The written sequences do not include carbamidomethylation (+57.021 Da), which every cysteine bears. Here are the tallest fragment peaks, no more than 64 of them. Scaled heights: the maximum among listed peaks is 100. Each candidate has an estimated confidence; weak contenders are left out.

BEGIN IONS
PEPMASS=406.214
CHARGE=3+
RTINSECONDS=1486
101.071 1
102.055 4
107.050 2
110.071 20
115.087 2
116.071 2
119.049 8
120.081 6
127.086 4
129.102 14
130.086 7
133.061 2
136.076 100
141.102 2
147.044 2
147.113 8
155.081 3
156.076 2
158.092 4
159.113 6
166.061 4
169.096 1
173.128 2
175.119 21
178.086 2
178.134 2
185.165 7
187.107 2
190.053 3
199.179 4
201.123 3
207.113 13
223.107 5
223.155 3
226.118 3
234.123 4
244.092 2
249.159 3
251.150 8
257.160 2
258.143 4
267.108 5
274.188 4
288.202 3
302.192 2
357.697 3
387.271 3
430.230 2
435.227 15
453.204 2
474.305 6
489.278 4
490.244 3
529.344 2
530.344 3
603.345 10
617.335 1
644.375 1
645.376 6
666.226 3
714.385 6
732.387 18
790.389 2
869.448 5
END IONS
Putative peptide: AYLHEESIVR
Estimated confidence: confident, 99%
Alternatives: none
Modifications: none
Matched intensity: 63%
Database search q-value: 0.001
Source protein: Magnesium-protoporphyrin IX methyltransferase C-terminal domain-containing protein (PTTT1_LOCUS48475, A0A8J9X7X2)
Residues: 218-227
Peak labels: immonium Y = 136.08; y1 = 175.12; immonium H = 110.07; y6 = 732.39; y7++ = 435.23; a2 = 207.11; y5 = 603.35; internal LH = 251.15; y6-H2O = 714.39; y4 = 474.31; y7 = 869.45; internal HE = 267.11; y2 = 274.19; immonium E = 102.06; b4-H2O++ = 234.12; y1-NH3 = 158.09; internal SI = 201.12; internal LH-CO = 223.16; y3 = 387.27; y2-NH3 = 257.16; internal SI-CO = 173.13

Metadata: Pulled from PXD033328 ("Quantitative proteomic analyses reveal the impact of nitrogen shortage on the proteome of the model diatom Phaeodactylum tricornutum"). The sample was sourced from Phaeodactylum tricornutum. The study provides a reference proteome of the model diatom Phaeodactylum tricornutum under nitrogen shortage. Cells were grown for 7 days in triplicate flasks in nitrogen-rich (10N10P) or nitrate-free (00N10P) artificial seawater medium, and proteomes were compared by label-free quantitative proteomics. Recorded for this sample: strain: Pt1 CCMP2561; material: cells; time: 7 days. The sample was digested using trypsin. These are HCD spectra acquired on Q Exactive HF.